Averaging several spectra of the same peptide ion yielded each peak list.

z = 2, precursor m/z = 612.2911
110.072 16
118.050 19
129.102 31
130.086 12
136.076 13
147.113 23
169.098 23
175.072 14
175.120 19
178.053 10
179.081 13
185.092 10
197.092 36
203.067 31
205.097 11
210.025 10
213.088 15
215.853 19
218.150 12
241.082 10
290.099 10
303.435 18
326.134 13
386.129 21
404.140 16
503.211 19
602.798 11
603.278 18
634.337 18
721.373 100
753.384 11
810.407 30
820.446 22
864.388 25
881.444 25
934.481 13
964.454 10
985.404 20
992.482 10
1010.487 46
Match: [+58.0055]-SGSNVSSSELAK
Certainty: high
Chemical formula: C48H82N14O23 | Calculated mass: 1222.5677 Da | Matched intensity: 45% | Bonds covered: 7 of 11
Ion assignments:
- 147.113: y1 +K
- 218.150: y2 +A
- 634.337: y6
- 721.373: y7 +S
- 820.446: y8 +V
- 934.481: y9 +N
- 203.067: b2 +[+58.0055]-SG
- 290.099: b3 +S
- 404.140: b4 +N
- 503.211: b5 +V
- 129.102: y1-18
- 130.086: y1-17
- 386.129: b4-18
- 118.050: a1
- 175.072: a2

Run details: Sample organism: Escherichia coli. Tandem mass spectra were obtained by HCD.